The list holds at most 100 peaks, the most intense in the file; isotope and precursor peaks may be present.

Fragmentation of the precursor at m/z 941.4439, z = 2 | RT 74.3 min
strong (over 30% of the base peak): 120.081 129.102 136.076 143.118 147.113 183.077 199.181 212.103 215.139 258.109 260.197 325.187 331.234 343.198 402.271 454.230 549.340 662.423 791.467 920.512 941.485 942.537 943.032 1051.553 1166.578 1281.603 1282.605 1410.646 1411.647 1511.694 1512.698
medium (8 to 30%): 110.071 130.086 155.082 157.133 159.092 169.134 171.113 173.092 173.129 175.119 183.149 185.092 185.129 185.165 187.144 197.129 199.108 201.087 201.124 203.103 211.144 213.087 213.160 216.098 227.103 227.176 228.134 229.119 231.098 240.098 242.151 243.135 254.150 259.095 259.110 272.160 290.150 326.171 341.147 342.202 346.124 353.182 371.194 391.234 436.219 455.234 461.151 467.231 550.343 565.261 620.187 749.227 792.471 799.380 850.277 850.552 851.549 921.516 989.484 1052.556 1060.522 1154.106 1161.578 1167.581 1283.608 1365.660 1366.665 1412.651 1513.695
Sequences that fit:
  EAGLTEDDMEEIFAAIK (99%)
Modifications: none; Formula: C81H128N18O31S; Precursor error: +1.0 ppm; Matched intensity: 65%; Cleavages seen: 15 of 16; Observed mass: 1880.873 Da; Stretches of unproven order: E1-A2
Peaks accounted for: 258.109: b3; 120.081: imm. F; 1281.603: y11; 549.340: y5; 183.077: b2-H2O; 1511.694: y13; 454.230: b5-H2O; 1410.646: y12; 147.113: y1; 1512.698: y13 M+1; 402.271: y4; 143.118: internal-GL-CO; 1282.605: y11 M+1; 343.198: a4; 129.102: y1-H2O; 1051.553: y9; 920.512: y8; 1411.647: y12 M+1; 331.234: y3; 215.139: internal-LT; 1166.578: y10; 791.467: y7; 662.423: y6; 260.197: y2; 231.098: internal-TE; 171.113: internal-GL; 173.092: a2; 201.087: b2; 1513.695: y13 M+2; 1167.581: y10 M+1; 272.160: internal-GLT; 130.086: y1-NH3; 550.343: y5 M+1; 213.087: internal-TE-H2O; 353.182: b4-H2O; 254.150: internal-GLT-H2O; 197.129: internal-LT-H2O; 240.098: b3-H2O; 921.516: y8 M+1; 1412.651: y12 M+2; 203.103: internal-TE-CO; 243.135: internal-EI; 1283.608: y11 M+2; 1052.556: y9 M+1; 346.124: internal-TED; 371.194: b4; 187.144: internal-LT-CO; 290.150: internal-FAA; 157.133: internal-AI-CO; 242.151: internal-AGL; 185.129: internal-AI; 461.151: internal-TEDD; 259.110: b3 M+1; 792.471: y7 M+1; 259.095: internal-EE; 455.234: b5-H2O M+1

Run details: The protein sample was treated with trypsin for digestion. Instrument = Orbitrap Exploris 480; fragmentation = HCD.